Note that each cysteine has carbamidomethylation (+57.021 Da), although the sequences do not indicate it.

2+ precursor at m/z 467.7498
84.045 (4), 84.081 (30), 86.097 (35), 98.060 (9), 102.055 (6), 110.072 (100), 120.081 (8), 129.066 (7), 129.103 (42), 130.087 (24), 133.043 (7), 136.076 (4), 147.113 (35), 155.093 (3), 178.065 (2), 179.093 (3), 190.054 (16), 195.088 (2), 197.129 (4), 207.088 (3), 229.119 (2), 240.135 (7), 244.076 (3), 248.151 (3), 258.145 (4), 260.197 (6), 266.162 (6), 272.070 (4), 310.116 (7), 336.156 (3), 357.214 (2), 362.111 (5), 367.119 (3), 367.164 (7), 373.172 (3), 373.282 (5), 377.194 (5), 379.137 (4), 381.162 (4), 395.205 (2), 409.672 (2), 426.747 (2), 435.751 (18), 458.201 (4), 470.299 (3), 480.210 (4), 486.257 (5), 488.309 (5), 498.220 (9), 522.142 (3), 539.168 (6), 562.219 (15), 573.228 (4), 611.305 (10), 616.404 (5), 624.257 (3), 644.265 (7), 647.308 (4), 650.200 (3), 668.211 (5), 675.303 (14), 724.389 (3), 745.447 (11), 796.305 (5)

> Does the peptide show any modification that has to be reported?
Yes, as follows: acetylation on the N-terminus and oxidation on M1.

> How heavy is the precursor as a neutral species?
933.485 Da [(m/z − 1.00728) × 2].

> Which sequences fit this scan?
* [+42.0106]-M[+15.9949]EKDLIK [99%]

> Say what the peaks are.
| m/z | ion |
|---|---|
| 129.103 | y1-H2O |
| 147.113 | y1 |
| 86.097 | imm L/I |
| 84.081 | imm K-NH3 |
| 130.087 | y1-NH3 |
| 435.751 | p-CH4SO++ |
| 190.054 | b1 |
| 562.219 | b4 |
| 675.303 | b5 |
| 745.447 | y6 |
| 611.305 | b5-CH4SO |
| 498.220 | b4-CH4SO |
| 102.055 | imm E |
| 260.197 | y2 |
| 616.404 | y5 |
| 488.309 | y4 |
| 486.257 | internal EKDL |
| 373.282 | y3 |
| 647.308 | a5 |
| 84.045 | imm E-H2O |
| 470.299 | y4-H2O |
| 373.172 | internal EKD |
| 724.389 | b6-CH4SO |
| 357.214 | internal KDL |

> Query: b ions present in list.
b1, b4 and b5.

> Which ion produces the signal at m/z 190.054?
The identity of the m/z 190.054 peak is b1: the first residue (M), charge 1+.